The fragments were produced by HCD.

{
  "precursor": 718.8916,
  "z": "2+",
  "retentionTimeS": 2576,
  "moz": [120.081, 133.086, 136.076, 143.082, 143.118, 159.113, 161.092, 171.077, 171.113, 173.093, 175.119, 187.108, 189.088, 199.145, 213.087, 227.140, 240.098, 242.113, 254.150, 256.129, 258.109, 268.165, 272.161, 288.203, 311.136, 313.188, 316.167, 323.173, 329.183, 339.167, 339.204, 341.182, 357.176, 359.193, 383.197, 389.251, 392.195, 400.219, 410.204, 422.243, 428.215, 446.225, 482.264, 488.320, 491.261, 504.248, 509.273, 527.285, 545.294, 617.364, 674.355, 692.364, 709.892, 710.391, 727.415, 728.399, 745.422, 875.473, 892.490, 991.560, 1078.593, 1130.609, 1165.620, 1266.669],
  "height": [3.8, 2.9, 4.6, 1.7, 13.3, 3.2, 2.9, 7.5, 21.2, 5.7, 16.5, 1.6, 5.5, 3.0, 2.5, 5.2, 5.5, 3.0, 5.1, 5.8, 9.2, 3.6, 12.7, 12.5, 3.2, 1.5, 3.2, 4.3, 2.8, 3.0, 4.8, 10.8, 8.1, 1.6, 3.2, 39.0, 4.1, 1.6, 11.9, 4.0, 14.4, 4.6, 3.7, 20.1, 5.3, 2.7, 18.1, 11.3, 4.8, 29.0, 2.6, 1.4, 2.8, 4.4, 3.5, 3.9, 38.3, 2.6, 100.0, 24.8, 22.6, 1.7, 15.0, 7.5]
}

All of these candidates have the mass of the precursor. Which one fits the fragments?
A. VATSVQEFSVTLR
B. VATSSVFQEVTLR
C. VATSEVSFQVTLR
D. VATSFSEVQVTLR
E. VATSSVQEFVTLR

(B)

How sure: 0.99
Peak identities: imm. F (120.081), a2 (143.118), internal SV-CO (159.113), internal TS-CO (161.092), internal TS-H2O (171.077), b2 (171.113), internal AT (173.093), y1 (175.119), internal SV (187.108), internal TS (189.088), internal QE-H2O (240.098), b3-H2O (254.150), internal QE (258.109), b3 (272.161), y2 (288.203), internal QEV-H2O (339.167), b4-H2O (341.182), internal QEV (357.176), b4 (359.193), y3 (389.251), b5-H2O (428.215), b5 (446.225), y4 (488.320), internal VFQE (504.248), b6-H2O (527.285), b6 (545.294), y5 (617.364), b7-H2O (674.355), b7 (692.364), precursor-H2O²⁺ (709.892), precursor-H2O²⁺ isotope (710.391), y6-H2O (727.415), y6-NH3 (728.399), y6 (745.422), y7 (892.490), y8 (991.560), y9 (1078.593), y10 (1165.620), y11 (1266.669)